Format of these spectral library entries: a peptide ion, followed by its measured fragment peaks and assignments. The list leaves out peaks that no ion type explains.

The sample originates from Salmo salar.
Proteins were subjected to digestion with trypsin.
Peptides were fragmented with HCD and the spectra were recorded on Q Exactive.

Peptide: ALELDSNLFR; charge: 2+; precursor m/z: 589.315
84.045 [0.14] (immonium E-H2O)
86.097 [1.00] (immonium L/I)
102.056 [0.08] (immonium E)
120.081 [0.24] (immonium F)
157.133 [0.78] (a2)
175.119 [0.18] (y1)
185.129 [0.44] (b2)
215.138 [0.17] (LE-CO internal)
243.134 [0.04] (LE internal)
314.170 [0.04] (b3)
636.344 [0.32] (y5)
751.367 [0.24] (y6)
864.450 [0.16] (y7)
975.488 [0.05] (y8-H2O)
993.496 [0.19] (y8)
Reliability: 99%

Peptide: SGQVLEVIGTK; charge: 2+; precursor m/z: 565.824
84.046 [0.37] (immonium E-H2O)
84.082 [0.34] (immonium K-NH3)
86.098 [1.00] (immonium L/I)
101.072 [0.94] (immonium Q)
102.056 [0.09] (immonium E)
117.066 [0.15] (a2)
129.102 [0.46] (y1-H2O)
130.086 [0.10] (y1-NH3)
145.061 [0.33] (b2)
147.113 [0.23] (y1)
185.165 [0.10] (VL-CO internal)
186.087 [0.18] (GQ internal)
213.160 [0.05] (VL internal)
243.133 [0.09] (LE internal)
245.124 [0.04] (a3)
248.160 [0.07] (y2)
273.119 [0.61] (b3)
305.181 [0.39] (y3)
342.202 [0.20] (VLE internal)
372.187 [0.05] (b4)
418.266 [0.35] (y4)
484.786 [0.08] (y9-H2O 2+)
517.333 [0.08] (y5)
646.372 [0.26] (y6)
759.459 [0.44] (y7)
858.521 [0.18] (y8)
Reliability: 99%

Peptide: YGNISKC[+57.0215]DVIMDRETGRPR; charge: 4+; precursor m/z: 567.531
175.119 [0.19] (y1)
193.097 [0.19] (a2)
221.092 [0.54] (b2)
272.173 [0.13] (y2)
285.155 [0.09] (GNI internal)
291.167 [0.12] (y7 3+)
293.673 [0.14] (y5 2+)
335.135 [0.65] (b3)
358.198 [0.12] (y6 2+)
375.133 [0.09] (C[+57.0215]DV internal)
427.731 [0.09] (y7-NH3 2+)
436.246 [0.41] (y7 2+)
443.904 [0.16] (y11 3+)
550.770 [0.17] (y9-NH3 2+)
559.282 [0.16] (y9 2+)
578.289 [0.18] (y14 3+)
607.304 [1.00] (y15 3+)
615.824 [0.14] (y10 2+)
656.351 [0.17] (y11-H2O 2+)
665.359 [0.42] (y11 2+)
698.355 [0.90] (y6-NH3)
714.359 [0.38] (y12-NH3 2+)
722.875 [0.57] (y12 2+)
793.880 [0.32] (y13-H2O 2+)
794.383 [0.64] (y13-NH3 2+)
802.889 [0.67] (y13 2+)
803.383 [0.81] (y13 2+ M+1)
901.437 [0.57] (y15-H2O 2+)
910.440 [0.35] (y15 2+)
Reliability: 99%

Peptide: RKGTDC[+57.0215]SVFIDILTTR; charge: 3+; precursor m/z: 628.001
133.043 [0.10] (immonium C(cam))
158.092 [0.04] (y1-NH3)
159.113 [0.06] (SV-CO internal)
175.119 [0.23] (y1)
187.108 [0.04] (SV internal)
233.164 [0.29] (FI-CO internal)
261.161 [0.06] (FI internal)
276.167 [0.06] (y2)
376.186 [0.08] (FID internal)
377.213 [0.21] (y3)
490.298 [0.33] (y4)
558.297 [0.20] (b5)
603.382 [0.73] (y5)
718.409 [1.00] (y6)
787.350 [0.17] (b7-H2O)
805.360 [0.19] (b7)
831.495 [0.59] (y7)
876.434 [0.29] (a8)
904.430 [0.28] (b8)
978.557 [0.72] (y8)
1023.501 [0.10] (a9)
1051.491 [0.17] (b9)
1052.498 [0.19] (b9 M+1)
1077.635 [0.09] (y9)
Reliability: 99%

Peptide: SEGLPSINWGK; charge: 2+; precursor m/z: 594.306
84.045 [0.18] (immonium E-H2O)
84.082 [0.59] (immonium K-NH3)
86.097 [1.00] (immonium L/I)
102.056 [0.04] (immonium E)
129.102 [0.64] (y1-H2O)
130.086 [0.06] (y1-NH3)
147.112 [0.07] (y1)
159.092 [0.06] (immonium W)
186.123 [0.04] (y2-H2O)
189.087 [0.34] (a2)
217.082 [0.51] (b2)
274.103 [0.80] (b3)
401.217 [0.09] (y7 2+)
412.216 [0.08] (PSIN internal)
504.256 [0.07] (y4)
617.341 [0.07] (y5)
801.424 [0.44] (y7)
Reliability: 99%

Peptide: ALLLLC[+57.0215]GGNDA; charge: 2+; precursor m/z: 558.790
86.098 [1.00] (immonium L/I)
87.056 [0.08] (immonium N)
88.040 [0.04] (immonium D)
90.056 [0.08] (y1)
133.043 [0.07] (immonium C(cam))
157.134 [0.51] (a2)
185.128 [0.82] (b2)
187.070 [0.05] (y2-H2O)
199.181 [0.16] (LL-CO internal)
205.082 [0.15] (y2)
218.059 [0.06] (C[+57.0215]G internal)
227.175 [0.26] (LL internal)
229.092 [0.06] (GGN internal)
274.122 [0.08] (LC[+57.0215] internal)
275.080 [0.07] (C[+57.0215]GG internal)
298.212 [0.78] (b3)
340.259 [0.07] (LLL internal)
344.121 [0.15] (GGND internal)
389.122 [0.05] (C[+57.0215]GGN internal)
411.297 [0.17] (b4)
433.167 [0.06] (y5)
576.175 [0.05] (y6-NH3)
Reliability: 99%